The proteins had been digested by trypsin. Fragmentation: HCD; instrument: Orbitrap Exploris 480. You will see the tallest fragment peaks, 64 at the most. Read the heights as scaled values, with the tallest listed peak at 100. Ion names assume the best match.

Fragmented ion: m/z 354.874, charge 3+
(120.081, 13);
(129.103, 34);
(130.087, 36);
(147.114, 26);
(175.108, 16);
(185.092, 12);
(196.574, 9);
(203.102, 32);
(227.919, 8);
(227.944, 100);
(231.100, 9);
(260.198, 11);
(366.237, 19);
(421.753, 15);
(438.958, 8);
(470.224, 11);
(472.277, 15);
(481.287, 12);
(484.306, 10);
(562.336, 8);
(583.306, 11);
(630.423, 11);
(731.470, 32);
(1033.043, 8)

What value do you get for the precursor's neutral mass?
The expression (m/z − 1.00728) × 3 evaluates to 1061.600 Da.

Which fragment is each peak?
147.114 -> y1, 260.198 -> y2, 630.423 -> y5, 731.470 -> y6, 366.237 -> y6++, 481.287 -> y8++, 203.102 -> b2, 129.103 -> y1-H2O, 130.087 -> y1-NH3, 421.753 -> y7-H2O++, 472.277 -> y8-H2O++, 185.092 -> b2-H2O, 175.108 -> a2, 231.100 -> int. TE

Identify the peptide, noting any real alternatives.
#1 TTETKELIK | 0.99

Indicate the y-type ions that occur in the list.
y1, y2, y5, y6 and y8.

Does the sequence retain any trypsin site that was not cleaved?
The missed-cleavage count is 1, with no cut after K5.

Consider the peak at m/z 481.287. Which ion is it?
The ion y8++ accounts for m/z 481.287: the last 8 residues (TETKELIK), charge 2+.

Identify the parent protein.
Fibrinogen gamma chain (GW7_21604, G5BML1, Heterocephalus glaber), residues 80 to 88 (shared; other genes: 1).